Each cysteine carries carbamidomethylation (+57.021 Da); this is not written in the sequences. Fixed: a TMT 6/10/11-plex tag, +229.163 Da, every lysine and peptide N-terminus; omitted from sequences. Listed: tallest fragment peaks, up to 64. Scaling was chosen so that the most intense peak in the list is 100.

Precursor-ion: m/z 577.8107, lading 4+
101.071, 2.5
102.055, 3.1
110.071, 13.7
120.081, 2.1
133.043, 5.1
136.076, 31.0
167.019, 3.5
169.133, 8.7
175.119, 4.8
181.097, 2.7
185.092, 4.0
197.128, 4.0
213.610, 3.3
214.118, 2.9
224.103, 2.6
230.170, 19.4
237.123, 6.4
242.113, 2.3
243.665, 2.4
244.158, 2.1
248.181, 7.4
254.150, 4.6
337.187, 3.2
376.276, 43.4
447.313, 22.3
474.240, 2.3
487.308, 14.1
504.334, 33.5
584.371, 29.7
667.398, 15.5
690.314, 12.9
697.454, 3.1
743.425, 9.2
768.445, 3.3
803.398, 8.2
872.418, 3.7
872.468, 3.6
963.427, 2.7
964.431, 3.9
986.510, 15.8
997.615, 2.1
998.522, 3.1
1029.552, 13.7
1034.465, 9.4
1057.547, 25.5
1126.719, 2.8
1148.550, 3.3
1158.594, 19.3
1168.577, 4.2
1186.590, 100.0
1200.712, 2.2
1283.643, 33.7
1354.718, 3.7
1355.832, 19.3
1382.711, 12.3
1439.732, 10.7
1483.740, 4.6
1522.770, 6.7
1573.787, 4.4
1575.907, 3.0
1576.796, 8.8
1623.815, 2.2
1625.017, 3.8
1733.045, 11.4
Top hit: LREDENAEPVGTTYQK
Chance of being right: 0.99
Mods: only the fixed ones; Chemical formula: C94[13C]8H164N24[15N]2O34; Cleavages seen: 12 of 15; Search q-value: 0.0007; Protein: Drebrin (DBN1, Q16643); Precursor neutral mass: 2307.214 Da
Identified fragments: immonium Q = 101.071 | immonium E = 102.055 | immonium Y = 136.076 | PV-28 internal = 169.133 | PV internal = 197.128 | whole tag = 230.170 | y2-17(2+) = 244.158 | PVG internal = 254.150 | y1 = 376.276 | y2-17 = 487.308 | y2 = 504.334 | y3 = 667.398 | b4 = 743.425 | y4 = 768.445 | b5 = 872.468 | b6 = 986.510 | a7 = 1029.552 | b7 = 1057.547 | a8 = 1158.594 | b8-18 = 1168.577 | b8 = 1186.590 | b9 = 1283.643 | a10 = 1354.718 | b10 = 1382.711 | b11 = 1439.732 | b12-18 = 1522.770 | b13-18 = 1623.815

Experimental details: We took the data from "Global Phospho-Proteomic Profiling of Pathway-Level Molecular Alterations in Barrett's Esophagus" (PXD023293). Source species: Homo sapiens. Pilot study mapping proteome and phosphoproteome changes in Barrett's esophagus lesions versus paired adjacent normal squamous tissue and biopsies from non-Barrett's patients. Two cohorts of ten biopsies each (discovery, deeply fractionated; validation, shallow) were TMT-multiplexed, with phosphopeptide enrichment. The sample: material: esophageal biopsy; multiplexed: Barrett's esophagus, paired adjacent normal and non-Barrett's control biopsies. The enzyme used for digestion was trypsin. Which instrument? Q Exactive HF-X. The software merged each recognised isotope cluster into one peak at charge 1.